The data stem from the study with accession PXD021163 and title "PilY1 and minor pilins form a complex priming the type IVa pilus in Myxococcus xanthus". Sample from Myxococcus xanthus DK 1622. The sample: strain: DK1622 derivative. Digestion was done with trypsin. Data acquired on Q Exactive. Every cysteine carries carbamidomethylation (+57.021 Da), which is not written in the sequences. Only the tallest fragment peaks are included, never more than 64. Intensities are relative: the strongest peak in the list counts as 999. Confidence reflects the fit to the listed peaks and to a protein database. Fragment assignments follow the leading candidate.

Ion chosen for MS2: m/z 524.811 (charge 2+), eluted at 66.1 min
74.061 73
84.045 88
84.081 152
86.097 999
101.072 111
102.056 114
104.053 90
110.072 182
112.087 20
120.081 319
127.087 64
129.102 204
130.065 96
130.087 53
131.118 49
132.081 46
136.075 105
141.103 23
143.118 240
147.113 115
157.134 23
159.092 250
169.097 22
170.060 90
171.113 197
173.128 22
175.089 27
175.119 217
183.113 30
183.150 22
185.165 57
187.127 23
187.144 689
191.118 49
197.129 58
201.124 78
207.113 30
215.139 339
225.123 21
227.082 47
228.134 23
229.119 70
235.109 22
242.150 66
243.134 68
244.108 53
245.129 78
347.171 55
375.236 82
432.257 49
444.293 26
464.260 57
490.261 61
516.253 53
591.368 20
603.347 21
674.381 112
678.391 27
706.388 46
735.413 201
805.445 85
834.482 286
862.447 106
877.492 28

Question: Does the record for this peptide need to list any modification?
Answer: None to report.

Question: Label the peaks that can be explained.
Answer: y1 at 175.119; y4 at 444.293; y5 at 591.368; y6 at 678.391; y7 at 735.413; y8 at 834.482; b2 at 215.139; b2-H2O at 197.129; a1 at 74.061; a2 at 187.144; int(LG-CO) at 143.118; int(LG) at 171.113; int(SF-CO) at 207.113; int(SF) at 235.109; imm(L/I) at 86.097; imm(R-NH3) at 112.087; imm(F) at 120.081

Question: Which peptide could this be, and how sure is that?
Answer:
1) TIVGSFVLGR (0.99)
Probably mixed in: WGMAIDLSR, 2+, precursor 524.77. Ions: b2 at 244.108; y3 at 375.236; y4 at 490.261; y5 at 603.347; y6 at 674.381; y8 at 862.447